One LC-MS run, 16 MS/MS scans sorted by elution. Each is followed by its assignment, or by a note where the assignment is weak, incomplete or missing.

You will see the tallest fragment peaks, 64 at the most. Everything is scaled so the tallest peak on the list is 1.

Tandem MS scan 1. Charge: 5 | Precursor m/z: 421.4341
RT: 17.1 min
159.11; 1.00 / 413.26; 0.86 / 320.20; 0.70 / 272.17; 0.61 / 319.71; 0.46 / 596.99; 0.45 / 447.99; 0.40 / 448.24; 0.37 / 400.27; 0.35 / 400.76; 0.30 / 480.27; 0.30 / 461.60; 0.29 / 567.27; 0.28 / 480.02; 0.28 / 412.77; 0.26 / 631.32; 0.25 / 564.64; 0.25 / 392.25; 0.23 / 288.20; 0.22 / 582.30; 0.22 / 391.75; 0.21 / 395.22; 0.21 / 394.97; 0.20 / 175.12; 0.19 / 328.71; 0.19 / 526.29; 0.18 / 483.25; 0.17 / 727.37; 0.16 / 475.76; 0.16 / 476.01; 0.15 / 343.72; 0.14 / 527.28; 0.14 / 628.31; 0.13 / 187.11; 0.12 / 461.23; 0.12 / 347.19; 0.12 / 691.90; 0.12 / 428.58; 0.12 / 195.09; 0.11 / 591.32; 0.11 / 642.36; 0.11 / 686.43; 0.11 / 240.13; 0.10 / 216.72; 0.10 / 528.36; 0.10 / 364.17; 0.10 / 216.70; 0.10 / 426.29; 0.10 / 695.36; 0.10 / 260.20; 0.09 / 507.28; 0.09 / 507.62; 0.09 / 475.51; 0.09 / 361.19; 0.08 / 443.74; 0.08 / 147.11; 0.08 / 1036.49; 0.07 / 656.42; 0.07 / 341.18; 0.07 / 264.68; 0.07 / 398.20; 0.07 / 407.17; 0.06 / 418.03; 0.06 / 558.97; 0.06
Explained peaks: 175.12 y1 +R; 272.17 y2 +P; 400.27 y3 +K; 528.36 y4 +K; 264.68 y4++; 656.42 y5 +Q; 328.71 y5++; 642.36 y11++; 428.58 y11+++; 691.90 y12++ +V; 461.60 y12+++; 526.29 y14+++ +GH; 564.64 y15+++ +D; 596.99 y16+++ +P; 187.11 b2 +SV; 527.28 b5 +KPD; 361.19 b7++ +GH; 483.25 b14+++; 320.20 y5-NH3++; 159.11 a2; 418.03 precursor-NH3^5; 195.09 internal GH; 341.18 internal KPD; 398.20 internal KPDG; 407.17 internal PDGH; 480.27 internal HVSR
Call: SVKPDGHVSRTPADQKKPR
How sure: very high
Precursor error: -0.2 ppm | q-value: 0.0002 | Measured neutral mass: 2102.134 Da

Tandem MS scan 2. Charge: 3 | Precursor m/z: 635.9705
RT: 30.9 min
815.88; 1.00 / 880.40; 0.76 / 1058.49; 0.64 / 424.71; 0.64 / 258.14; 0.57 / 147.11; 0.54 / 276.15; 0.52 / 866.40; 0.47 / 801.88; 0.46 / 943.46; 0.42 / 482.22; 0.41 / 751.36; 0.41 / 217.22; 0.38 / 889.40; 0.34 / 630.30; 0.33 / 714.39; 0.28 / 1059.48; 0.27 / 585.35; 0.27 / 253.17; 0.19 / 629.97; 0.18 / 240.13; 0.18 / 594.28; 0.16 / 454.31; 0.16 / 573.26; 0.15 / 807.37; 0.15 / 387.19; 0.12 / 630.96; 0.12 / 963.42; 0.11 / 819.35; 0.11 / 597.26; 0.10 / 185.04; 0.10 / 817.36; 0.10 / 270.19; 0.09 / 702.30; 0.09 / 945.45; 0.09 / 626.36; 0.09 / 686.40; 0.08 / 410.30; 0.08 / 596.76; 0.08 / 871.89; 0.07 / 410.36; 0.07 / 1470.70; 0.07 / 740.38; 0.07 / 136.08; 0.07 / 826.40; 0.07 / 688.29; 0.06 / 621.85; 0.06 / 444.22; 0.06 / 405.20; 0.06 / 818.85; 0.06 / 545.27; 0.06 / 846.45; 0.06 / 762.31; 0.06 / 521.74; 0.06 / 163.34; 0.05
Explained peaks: 147.11 y1 +K; 276.15 y2 +E; 405.20 y3 +E; 424.71 y7++; 482.22 y8++ +D; 596.76 y10++ +ND; 762.31 y13++ +AME; 818.85 y14++ +I; 270.19 b2 +LR; 454.31 b4 +IA; 585.35 b5 +M; 714.39 b6 +E; 943.46 b8 +ND; 1058.49 b9 +D; 751.36 b13++; 815.88 b14++ +E; 880.40 b15++ +E; 258.14 y2-H2O; 387.19 y3-H2O; 253.17 b2-NH3; 807.37 b14-NH3++; 871.89 b15-NH3++; 686.40 a6; 629.97 precursor-H2O+++; 630.30 precursor-NH3+++; 444.22 internal GRTE; 597.26 y10++ iso1; 819.35 y14++ iso1
Call: LRIAMENDDGRTEEEK
How sure: very high
Precursor error: -0.1 ppm | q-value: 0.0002 | Measured neutral mass: 1904.890 Da

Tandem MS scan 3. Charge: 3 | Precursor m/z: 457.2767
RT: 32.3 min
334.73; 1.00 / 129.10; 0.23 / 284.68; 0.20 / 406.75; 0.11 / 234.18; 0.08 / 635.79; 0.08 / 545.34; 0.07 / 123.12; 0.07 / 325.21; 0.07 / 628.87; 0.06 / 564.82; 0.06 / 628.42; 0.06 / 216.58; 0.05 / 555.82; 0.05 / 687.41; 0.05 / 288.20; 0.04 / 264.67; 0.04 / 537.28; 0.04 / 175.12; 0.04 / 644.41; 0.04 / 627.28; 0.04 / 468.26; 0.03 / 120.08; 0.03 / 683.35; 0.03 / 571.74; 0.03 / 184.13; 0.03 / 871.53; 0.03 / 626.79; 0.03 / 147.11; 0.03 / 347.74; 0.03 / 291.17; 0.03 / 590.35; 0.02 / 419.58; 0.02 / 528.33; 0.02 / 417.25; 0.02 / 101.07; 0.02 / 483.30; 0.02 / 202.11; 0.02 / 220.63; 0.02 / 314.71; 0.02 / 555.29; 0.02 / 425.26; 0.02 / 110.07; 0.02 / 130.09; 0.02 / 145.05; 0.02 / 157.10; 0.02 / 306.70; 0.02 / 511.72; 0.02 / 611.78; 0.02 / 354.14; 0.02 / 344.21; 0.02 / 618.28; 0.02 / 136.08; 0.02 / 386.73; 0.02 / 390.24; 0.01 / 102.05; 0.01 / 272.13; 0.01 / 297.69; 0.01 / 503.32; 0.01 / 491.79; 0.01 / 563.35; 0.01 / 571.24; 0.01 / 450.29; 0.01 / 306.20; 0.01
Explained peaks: 175.12 y1 +R; 288.20 y2 +L; 417.25 y3 +E; 545.34 y4 +K; 644.41 y5 +V; 871.53 y7 +NL; 564.82 y9++ +EQ; 628.87 y10++ +K; 419.58 y10+++; 491.79 y8-NH3++; 555.82 y9-H2O++; 101.07 imm. Q; 102.05 imm. E
Call: LKEQNLVKELR
How sure: high
Precursor error: -0.5 ppm | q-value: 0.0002 | Measured neutral mass: 1368.808 Da

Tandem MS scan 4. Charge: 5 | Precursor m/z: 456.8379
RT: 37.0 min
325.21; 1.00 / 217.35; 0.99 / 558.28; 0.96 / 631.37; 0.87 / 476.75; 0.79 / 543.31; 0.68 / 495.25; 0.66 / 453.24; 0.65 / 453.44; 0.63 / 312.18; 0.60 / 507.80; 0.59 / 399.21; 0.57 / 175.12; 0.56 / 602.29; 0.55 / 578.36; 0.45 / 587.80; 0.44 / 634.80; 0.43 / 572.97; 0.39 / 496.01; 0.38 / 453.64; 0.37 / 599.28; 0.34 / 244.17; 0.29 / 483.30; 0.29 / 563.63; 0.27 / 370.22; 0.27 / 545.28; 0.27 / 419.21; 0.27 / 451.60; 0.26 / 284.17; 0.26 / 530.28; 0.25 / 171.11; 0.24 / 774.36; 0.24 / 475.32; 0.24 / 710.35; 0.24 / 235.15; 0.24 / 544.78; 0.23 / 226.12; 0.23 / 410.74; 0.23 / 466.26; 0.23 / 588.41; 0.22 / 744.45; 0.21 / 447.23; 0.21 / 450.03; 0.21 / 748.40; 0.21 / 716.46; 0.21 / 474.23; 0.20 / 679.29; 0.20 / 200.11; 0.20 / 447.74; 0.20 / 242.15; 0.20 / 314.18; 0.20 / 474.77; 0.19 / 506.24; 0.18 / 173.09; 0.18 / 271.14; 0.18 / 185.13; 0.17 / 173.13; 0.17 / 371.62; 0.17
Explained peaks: 175.12 y1 +R; 312.18 y2 +H; 399.21 y3 +S; 200.11 y3++; 495.25 y8++; 544.78 y9++ +V; 602.29 y10++ +D; 545.28 b15+++; 419.21 b4-H2O; 466.26 b9-H2O++; 530.28 b10-H2O++; 587.80 b11-H2O++; 453.24 precursor-H2O^5; 453.44 precursor-NH3^5; 453.64 precursor-NH3^5 iso1
Call: EGIHVRLSGQDVERGTFSHR
How sure: high
Precursor error: +0.5 ppm | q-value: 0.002 | Measured neutral mass: 2279.153 Da

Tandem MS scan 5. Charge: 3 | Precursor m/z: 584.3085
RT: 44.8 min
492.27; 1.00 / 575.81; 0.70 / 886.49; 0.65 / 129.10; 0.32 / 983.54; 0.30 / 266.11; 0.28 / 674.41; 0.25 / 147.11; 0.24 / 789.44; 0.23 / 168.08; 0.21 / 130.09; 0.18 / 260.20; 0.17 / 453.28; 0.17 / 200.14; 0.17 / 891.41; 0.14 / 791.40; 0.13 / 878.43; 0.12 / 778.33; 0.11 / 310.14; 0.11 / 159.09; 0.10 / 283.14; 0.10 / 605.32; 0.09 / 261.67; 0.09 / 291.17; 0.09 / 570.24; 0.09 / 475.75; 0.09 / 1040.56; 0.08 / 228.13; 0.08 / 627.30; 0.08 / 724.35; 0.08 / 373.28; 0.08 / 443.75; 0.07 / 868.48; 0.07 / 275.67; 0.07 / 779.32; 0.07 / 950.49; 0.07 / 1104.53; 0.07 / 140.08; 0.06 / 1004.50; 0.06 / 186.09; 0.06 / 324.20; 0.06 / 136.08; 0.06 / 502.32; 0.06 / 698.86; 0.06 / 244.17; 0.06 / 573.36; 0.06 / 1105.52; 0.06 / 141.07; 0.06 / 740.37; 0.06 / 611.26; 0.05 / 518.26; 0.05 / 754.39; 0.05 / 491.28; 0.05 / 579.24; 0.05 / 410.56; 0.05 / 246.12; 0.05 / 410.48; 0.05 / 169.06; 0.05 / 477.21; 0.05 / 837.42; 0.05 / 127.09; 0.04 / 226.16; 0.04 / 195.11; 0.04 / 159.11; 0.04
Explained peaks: 147.11 y1 +K; 291.17 y3 +SG; 491.28 y5 +TV; 605.32 y6 +N; 791.40 y7 +W; 878.43 y8 +S; 1104.53 y10 +PE; 228.13 b2 +NL; 453.28 b4 +KP; 275.67 b5++ +P; 324.20 b6++ +P; 129.10 y1-H2O; 130.09 y1-NH3; 200.14 a2; 159.09 imm. W
Call: NLKPPPPESWNTVSGK
How sure: very high
Precursor error: -0.7 ppm | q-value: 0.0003 | Measured neutral mass: 1749.904 Da

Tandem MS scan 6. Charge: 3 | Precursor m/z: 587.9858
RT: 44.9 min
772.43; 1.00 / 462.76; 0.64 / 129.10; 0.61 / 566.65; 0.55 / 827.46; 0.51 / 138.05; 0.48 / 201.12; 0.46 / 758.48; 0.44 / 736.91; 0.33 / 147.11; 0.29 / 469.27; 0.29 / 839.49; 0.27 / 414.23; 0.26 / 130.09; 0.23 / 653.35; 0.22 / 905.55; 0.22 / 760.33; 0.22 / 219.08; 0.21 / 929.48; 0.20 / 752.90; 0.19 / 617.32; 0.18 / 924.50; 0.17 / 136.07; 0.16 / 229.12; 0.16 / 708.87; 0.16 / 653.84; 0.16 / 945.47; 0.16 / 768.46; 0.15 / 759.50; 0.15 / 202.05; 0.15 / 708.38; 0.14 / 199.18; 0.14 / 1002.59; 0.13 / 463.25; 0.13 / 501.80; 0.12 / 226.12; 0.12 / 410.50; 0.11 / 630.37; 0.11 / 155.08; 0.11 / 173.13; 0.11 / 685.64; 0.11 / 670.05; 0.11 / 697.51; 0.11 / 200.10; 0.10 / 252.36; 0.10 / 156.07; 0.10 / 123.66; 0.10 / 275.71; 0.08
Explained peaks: 147.11 y1 +K; 758.48 y7; 905.55 y8 +F; 1002.59 y9 +P; 501.80 y9++; 736.91 y14++; 772.43 y15++ +A; 219.08 b2 +AM[Oxidation]; 760.33 b8; 129.10 y1-H2O; 130.09 y1-NH3; 201.12 y2-NH3; 155.08 b2-CH4SO; 226.12 b3-CH4SO; 566.65 precursor-CH4SO+++; 200.10 internal AGA
Call: AM[Oxidation]AGARDAPFSALRIAK
How sure: high
Precursor error: -0.0 ppm | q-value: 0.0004 | Measured neutral mass: 1760.936 Da

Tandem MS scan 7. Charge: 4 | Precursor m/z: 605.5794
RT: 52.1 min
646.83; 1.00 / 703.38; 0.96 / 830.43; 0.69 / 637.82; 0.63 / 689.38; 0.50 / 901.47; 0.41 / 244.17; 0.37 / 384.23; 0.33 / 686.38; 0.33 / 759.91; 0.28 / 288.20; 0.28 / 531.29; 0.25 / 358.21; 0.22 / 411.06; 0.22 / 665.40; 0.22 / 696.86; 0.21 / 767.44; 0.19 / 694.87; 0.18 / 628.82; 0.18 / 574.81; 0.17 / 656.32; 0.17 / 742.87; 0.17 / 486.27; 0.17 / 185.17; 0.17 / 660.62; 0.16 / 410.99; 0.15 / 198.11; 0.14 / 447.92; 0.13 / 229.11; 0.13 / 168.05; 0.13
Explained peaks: 244.17 y2 +PK; 358.21 y3 +N; 486.27 y4 +Q; 686.38 y6 +SI; 830.43 y8 +GS; 901.47 y9 +A; 689.38 y21+++; 531.29 b10++; 574.81 b11++ +S; 646.83 b13++ +SG; 703.38 b14++ +L; 759.91 b15++ +I; 637.82 b13-H2O++; 694.87 b14-NH3++
Call: KPQDLAHTGISSGLIAGSSIQNPK
How sure: high
Precursor error: +0.7 ppm | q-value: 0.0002 | Measured neutral mass: 2418.288 Da

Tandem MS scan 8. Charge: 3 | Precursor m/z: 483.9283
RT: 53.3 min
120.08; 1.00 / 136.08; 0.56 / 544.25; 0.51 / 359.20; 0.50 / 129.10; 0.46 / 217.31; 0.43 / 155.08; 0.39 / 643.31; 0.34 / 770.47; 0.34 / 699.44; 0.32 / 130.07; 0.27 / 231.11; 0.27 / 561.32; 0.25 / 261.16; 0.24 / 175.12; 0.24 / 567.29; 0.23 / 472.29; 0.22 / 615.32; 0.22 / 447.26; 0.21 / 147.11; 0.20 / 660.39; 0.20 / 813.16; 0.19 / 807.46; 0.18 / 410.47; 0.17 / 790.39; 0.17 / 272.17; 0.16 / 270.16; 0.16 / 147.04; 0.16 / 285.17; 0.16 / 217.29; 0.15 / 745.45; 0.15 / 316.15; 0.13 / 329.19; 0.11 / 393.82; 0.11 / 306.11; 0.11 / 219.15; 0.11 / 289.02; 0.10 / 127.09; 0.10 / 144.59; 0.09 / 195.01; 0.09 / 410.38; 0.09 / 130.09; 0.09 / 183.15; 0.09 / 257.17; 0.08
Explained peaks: 147.11 y1 +K; 561.32 y5; 660.39 y6 +V; 807.46 y7 +F; 544.25 b5; 643.31 b6 +V; 790.39 b7 +F; 129.10 y1-H2O; 130.09 y1-NH3; 615.32 a6; 316.15 internal SDI; 120.08 imm. F
Call: RNDTGVFVSDIVK
How sure: high
Precursor error: +0.5 ppm | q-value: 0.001 | Measured neutral mass: 1448.763 Da

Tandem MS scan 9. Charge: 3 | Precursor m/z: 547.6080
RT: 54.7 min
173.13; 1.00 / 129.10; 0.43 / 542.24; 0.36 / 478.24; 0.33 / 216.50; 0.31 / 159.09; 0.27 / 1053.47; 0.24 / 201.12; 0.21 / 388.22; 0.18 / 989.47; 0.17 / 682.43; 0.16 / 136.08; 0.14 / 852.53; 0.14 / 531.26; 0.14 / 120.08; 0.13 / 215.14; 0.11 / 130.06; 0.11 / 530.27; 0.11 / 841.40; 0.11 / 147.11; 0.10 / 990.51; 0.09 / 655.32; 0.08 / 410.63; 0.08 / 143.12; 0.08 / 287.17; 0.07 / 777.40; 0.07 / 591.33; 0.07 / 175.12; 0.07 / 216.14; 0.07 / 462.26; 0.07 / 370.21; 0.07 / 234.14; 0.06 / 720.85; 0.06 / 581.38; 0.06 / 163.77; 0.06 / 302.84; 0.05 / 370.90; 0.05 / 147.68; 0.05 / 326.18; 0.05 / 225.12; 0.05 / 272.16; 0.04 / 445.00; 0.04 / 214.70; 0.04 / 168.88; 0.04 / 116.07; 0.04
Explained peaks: 175.12 y1 +R; 542.24 y4 +GYM[Oxidation]; 655.32 y5 +L; 841.40 y6 +W; 1053.47 y8 +PD; 720.85 y12++; 777.40 y13++ +L; 201.12 b2 +SL; 272.16 b3 +A; 478.24 y4-CH4SO; 173.13 a2; 216.14 internal SK; 287.17 internal ASK; 388.22 internal ASKT; 136.08 imm. Y; 159.09 imm. W
Call: SLASKTPDWLGYM[Oxidation]R
How sure: very high
Precursor error: -0.4 ppm | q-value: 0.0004 | Measured neutral mass: 1639.802 Da

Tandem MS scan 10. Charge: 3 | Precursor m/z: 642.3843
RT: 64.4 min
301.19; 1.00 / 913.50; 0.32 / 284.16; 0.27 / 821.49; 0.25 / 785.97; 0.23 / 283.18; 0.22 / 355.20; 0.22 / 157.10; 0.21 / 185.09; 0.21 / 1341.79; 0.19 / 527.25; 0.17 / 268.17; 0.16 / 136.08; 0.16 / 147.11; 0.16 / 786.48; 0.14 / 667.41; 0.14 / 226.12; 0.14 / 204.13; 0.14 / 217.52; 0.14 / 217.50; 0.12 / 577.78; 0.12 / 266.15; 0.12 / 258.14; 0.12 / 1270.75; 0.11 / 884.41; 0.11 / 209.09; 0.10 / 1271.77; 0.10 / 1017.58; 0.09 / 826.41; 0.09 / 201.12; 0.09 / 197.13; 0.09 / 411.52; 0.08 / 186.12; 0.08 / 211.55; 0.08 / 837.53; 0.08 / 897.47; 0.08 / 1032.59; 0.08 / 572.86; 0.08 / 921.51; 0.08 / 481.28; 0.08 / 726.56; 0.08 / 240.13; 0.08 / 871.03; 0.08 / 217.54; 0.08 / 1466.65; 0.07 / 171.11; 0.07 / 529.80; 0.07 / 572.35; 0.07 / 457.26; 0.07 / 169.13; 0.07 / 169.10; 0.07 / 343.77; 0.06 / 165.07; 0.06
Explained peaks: 147.11 y1 +K; 204.13 y2 +G; 301.19 y3 +P; 667.41 y7; 837.53 y9 +GL; 785.97 y17++; 821.49 y18++ +A; 871.03 y19++ +V; 185.09 b2 +SP; 284.16 b3 +V; 355.20 b4 +A; 1017.58 b11; 186.12 y2-H2O; 283.18 y3-H2O; 266.15 b3-H2O; 157.10 a2; 169.10 internal AP; 169.13 internal PV-CO; 171.11 internal VA; 197.13 internal PV; 240.13 internal APA; 268.17 internal PVA
Call: SPVAPARGPLAAGLGPLVPGK
How sure: high
Precursor error: +2.7 ppm | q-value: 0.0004 | Measured neutral mass: 1924.131 Da

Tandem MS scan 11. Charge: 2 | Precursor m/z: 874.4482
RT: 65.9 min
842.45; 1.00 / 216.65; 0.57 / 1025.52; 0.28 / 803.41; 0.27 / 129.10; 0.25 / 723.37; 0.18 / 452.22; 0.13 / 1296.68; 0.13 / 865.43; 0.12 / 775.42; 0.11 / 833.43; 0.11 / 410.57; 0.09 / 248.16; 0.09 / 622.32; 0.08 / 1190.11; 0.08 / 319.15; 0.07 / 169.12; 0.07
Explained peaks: 248.16 y2 +TK; 452.22 y4 +GM[Oxidation]; 622.32 y6 +GI; 723.37 y7 +T; 1025.52 b9; 1296.68 b12 +TGI; 129.10 y1-H2O; 842.45 precursor-CH4SO++; 865.43 precursor-H2O++
Call: [Gln->pyro-Glu]-QDRTLTIVDTGIGM[Oxidation]TK
How sure: high
Precursor error: -0.2 ppm | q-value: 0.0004 | Measured neutral mass: 1746.882 Da

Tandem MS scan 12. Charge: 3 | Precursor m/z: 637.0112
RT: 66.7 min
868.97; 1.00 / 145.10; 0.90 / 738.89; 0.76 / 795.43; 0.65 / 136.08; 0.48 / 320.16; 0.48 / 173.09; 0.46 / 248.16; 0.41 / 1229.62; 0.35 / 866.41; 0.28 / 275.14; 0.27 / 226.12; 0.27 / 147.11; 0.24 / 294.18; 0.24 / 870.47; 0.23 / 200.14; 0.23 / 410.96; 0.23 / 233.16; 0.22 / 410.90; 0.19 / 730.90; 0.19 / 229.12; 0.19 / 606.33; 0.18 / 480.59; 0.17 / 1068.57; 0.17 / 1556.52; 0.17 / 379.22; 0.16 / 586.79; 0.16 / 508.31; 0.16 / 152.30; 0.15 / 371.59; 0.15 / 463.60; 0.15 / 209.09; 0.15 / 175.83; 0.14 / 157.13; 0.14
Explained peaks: 147.11 y1 +K; 248.16 y2 +T; 508.31 y4 +FL; 866.41 y7 +END; 738.89 y13++; 795.43 y14++ +L; 868.97 y15++ +F; 173.09 b2 +TA; 320.16 b3 +F; 145.10 a2; 229.12 internal VE
Call: TAFLGQRGLVENDFLTK
How sure: high
Precursor error: +0.7 ppm | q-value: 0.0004 | Measured neutral mass: 1908.012 Da

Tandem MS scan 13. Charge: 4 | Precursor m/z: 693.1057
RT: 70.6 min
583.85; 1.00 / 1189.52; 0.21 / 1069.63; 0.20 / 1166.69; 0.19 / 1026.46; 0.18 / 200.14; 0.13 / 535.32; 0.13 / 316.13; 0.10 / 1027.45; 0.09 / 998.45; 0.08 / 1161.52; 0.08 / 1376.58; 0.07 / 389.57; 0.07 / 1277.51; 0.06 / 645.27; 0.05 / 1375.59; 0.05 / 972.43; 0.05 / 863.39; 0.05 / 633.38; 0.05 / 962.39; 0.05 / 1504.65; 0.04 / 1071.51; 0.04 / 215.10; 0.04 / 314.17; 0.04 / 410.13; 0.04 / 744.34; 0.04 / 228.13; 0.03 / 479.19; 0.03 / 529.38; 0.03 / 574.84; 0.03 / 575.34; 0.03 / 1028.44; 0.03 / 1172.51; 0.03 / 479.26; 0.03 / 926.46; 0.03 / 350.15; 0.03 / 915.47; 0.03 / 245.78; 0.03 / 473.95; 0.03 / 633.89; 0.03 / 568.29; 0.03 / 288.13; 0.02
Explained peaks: 529.38 y4; 1069.63 y9; 535.32 y9++; 1166.69 y10 +P; 583.85 y10++; 389.57 y10+++; 633.38 y11++ +V; 228.13 b2 +NL; 863.39 b8; 1026.46 b9 +Y; 1189.52 b10 +Y; 1375.59 b11 +W; 1504.65 b12 +E; 574.84 y10-H2O++; 575.34 y10-NH3++; 1172.51 b10-NH3; 998.45 b17-H2O++; 200.14 a2; 288.13 internal WE-CO; 316.13 internal WE; 479.19 internal YWE
Call: NLGYRDSGYYWEVPPSEVQLLKR
How sure: high
Precursor error: +0.5 ppm | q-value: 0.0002 | Measured neutral mass: 2768.394 Da

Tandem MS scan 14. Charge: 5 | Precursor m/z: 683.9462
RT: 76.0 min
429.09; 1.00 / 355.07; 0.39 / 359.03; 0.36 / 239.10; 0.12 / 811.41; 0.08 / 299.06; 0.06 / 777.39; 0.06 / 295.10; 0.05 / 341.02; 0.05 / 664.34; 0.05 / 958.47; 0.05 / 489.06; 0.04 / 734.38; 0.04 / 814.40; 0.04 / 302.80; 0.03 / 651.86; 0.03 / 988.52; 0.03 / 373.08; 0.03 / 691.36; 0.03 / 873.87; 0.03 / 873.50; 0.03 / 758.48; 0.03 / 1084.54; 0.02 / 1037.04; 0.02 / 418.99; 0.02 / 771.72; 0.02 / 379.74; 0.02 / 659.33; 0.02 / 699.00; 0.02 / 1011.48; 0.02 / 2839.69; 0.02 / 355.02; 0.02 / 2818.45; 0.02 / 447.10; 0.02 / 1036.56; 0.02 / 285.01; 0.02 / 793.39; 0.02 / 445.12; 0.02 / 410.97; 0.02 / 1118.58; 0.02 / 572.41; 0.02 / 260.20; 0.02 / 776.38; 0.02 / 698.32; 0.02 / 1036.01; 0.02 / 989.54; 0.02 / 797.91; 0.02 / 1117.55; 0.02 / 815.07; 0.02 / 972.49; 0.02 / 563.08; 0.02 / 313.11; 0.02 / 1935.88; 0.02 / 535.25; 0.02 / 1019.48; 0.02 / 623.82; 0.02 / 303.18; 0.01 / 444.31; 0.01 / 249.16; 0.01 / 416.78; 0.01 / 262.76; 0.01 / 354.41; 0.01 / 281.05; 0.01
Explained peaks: 260.20 y2 +IK; 444.31 y4 +IA; 572.41 y5 +K; 758.48 y7 +GE; 379.74 y7++; 873.50 y8 +D; 988.52 y9 +D; 623.82 y11++ +EE; 659.33 y12++ +A; 1036.56 y19++; 691.36 y19+++; 734.38 y20+++ +E; 777.39 y21+++ +E; 664.34 b6; 811.41 b7 +F; 958.47 b8 +F; 793.39 b7-H2O; 535.25 b9-NH3++
Call: DLLNHAFFQEETGVRVELAEEDDGEKIAIK
How sure: high
Precursor error: +0.1 ppm | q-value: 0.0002 | Measured neutral mass: 3414.695 Da

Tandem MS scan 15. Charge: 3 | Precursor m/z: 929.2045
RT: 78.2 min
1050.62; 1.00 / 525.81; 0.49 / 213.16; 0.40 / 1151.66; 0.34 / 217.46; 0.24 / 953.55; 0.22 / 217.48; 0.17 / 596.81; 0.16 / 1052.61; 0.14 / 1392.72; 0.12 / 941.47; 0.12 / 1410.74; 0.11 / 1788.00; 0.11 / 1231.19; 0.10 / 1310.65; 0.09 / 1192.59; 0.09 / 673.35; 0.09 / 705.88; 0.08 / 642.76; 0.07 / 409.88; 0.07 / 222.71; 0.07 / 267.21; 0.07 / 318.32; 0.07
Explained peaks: 1050.62 y10; 525.81 y10++; 1151.66 y11 +T; 1788.00 y17; 213.16 b2 +LV
Call: LVIPSATTKSPPEITVTPPTPTLLSPK
How sure: low
Measured neutral mass: 2784.592 Da

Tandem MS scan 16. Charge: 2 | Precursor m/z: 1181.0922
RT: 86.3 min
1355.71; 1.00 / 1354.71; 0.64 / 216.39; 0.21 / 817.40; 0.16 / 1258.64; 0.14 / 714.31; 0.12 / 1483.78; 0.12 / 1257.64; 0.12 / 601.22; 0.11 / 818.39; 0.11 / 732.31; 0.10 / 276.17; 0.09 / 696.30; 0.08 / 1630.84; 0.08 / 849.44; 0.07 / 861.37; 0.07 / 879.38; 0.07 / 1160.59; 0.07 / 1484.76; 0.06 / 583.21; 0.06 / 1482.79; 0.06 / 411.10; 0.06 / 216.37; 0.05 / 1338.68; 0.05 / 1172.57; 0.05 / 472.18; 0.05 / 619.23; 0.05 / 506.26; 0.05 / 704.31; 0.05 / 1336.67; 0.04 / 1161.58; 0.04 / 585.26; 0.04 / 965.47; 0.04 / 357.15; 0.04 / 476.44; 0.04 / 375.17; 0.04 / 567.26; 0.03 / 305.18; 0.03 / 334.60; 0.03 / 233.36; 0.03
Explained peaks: 305.18 y3 +SAK; 506.26 y5 +NS; 817.40 y8 +PVD; 1160.59 y11 +PVF; 1257.64 y12 +P; 1354.71 y13 +P; 1482.79 y14 +K; 619.23 b5; 732.31 b6 +L; 879.38 b7 +F; 1336.67 y13-H2O; 601.22 b5-H2O; 714.31 b6-H2O; 861.37 b7-H2O; 1172.57 precursor-NH3++; 276.17 internal FK; 357.15 internal SWT-H2O; 375.17 internal SWT; 1258.64 y12 iso1; 1355.71 y13 iso1
Call: EDSWTLFKPPPVFPVDNSSAK
How sure: high
Precursor error: +0.4 ppm | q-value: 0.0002 | Measured neutral mass: 2360.170 Da

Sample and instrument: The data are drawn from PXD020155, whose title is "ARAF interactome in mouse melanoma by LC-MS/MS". Sample origin: Mus musculus. Sample conditions: strain: NRAS-mutated mouse melanoma cells; material: cultured melanoma cells; medium: HAM F-12 with 10% fetal bovine serum; extract: anti-ARAF immunoprecipitation, on-bead tryptic digest. Enzymatic digestion was performed using trypsin. Spectra were acquired by HCD fragmentation; the instrument was Q Exactive HF-X.